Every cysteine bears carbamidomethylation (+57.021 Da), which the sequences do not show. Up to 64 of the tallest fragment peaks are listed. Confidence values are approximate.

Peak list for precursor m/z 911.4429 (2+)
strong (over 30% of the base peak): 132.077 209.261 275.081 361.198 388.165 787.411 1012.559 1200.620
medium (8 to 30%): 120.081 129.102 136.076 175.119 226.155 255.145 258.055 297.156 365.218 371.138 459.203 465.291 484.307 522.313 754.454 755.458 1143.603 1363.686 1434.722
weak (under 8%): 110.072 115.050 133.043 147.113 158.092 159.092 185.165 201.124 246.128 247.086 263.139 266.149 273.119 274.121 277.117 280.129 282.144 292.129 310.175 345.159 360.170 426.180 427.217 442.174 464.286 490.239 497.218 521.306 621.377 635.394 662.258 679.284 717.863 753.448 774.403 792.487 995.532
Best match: NCLAYGMPKPTVEWR
Probability correct: 0.99
Elemental formula: C81H124N22O22S2
Error: +0.6 ppm
Backbone bonds with an ion: 10 of 14
Protein: Ig-like domain-containing protein (A0A1I8I158)
Location: 214-228
Species: Macrostomum lignano
Observed mass: 1820.871 Da
Residues whose order the peaks leave open: N1-C2, P8-K9, P10-V12
Peak identities: 133.043 immonium C(cam); 136.076 immonium Y; 158.092 y1-NH3; 159.092 immonium W; 175.119 y1; 201.124 int. TV; 226.155 int. PK; 246.128 int. CL-CO; 247.086 a2; 258.055 b2-NH3; 274.121 int. CL; 275.081 b2; 292.129 int. AYG; 345.159 int. CLA; 360.170 a3; 361.198 y2; 371.138 b3-NH3; 388.165 b3; 427.217 int. PTVE; 442.174 b4-NH3; 459.203 b4; 490.239 y3; 662.258 b6-NH3; 679.284 b6; 717.863 y12++; 774.403 y13++; 787.411 y6; 995.532 y8-NH3; 1012.559 y8; 1143.603 y9; 1200.620 y10; 1363.686 y11; 1434.722 y12

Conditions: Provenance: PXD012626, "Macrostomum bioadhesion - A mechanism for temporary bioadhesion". The sample was sourced from Macrostomum lignano. The sample: strain: DV1. The digestion used trypsin. Peptides were fragmented with HCD and the spectra were recorded on Q Exactive.